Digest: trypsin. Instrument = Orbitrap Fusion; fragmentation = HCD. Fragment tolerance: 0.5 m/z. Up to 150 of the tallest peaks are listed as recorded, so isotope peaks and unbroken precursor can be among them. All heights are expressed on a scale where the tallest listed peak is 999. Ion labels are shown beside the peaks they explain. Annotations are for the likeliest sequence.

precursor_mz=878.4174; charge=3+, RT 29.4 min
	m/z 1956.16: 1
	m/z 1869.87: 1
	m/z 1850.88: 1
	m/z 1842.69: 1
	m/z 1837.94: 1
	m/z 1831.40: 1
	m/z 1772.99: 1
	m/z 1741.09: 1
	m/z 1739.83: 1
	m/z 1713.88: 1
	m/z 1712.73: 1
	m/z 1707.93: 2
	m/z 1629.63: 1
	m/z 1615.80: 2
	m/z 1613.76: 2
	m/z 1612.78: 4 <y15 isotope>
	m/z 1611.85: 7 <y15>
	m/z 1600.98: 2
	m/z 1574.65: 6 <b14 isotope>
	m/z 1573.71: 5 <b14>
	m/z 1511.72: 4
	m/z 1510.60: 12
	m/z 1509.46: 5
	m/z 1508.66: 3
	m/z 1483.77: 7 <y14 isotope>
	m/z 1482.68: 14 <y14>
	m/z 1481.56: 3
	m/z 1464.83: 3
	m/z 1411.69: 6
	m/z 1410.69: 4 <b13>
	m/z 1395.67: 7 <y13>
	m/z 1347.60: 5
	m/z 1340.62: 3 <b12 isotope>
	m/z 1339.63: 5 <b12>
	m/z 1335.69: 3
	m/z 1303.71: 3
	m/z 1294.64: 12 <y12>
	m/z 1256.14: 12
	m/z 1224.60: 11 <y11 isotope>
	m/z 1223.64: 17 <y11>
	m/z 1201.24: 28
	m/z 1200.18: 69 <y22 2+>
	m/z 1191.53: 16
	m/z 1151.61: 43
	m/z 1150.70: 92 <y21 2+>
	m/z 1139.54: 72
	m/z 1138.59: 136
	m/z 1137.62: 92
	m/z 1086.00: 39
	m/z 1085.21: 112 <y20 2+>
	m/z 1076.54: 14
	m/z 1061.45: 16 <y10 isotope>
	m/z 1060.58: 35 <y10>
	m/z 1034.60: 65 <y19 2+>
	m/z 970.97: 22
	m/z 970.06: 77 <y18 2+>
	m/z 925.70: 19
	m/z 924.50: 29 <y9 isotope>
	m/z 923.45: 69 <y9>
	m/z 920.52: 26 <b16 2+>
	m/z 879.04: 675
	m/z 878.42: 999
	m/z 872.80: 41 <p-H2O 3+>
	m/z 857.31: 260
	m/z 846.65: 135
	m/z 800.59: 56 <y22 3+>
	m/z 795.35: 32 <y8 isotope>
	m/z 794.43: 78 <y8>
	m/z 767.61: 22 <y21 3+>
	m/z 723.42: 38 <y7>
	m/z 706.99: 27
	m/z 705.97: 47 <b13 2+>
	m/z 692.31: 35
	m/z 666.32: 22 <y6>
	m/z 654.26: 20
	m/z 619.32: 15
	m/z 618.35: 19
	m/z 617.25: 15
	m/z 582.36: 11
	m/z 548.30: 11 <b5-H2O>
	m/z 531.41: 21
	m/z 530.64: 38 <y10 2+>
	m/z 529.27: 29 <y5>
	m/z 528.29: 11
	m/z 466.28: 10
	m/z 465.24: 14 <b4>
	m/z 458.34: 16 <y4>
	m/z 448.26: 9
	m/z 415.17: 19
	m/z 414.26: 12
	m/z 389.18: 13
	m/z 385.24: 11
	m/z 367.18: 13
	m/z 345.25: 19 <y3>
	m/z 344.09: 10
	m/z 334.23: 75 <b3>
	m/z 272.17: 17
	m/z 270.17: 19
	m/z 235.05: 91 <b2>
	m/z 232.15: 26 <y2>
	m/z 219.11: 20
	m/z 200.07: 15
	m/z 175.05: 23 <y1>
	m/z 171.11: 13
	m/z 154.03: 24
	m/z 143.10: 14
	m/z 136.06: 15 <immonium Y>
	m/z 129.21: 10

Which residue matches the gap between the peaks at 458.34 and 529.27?
Observed 70.93, residue mass 71.04, matched to alanine (A).

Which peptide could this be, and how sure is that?
SM[Oxidation]VMTEAQKESTAYHEAGHAIIGR [99%]

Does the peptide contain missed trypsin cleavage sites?
1, namely after K9.

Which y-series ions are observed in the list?
y1, y2, y3, y4, y5, y6, y7, y8, y9, y10, y11, y12, y13, y14, y15, y18, y19, y20, y21 and y22.

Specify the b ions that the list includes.
b2, b3, b4, b12, b13, b14 and b16.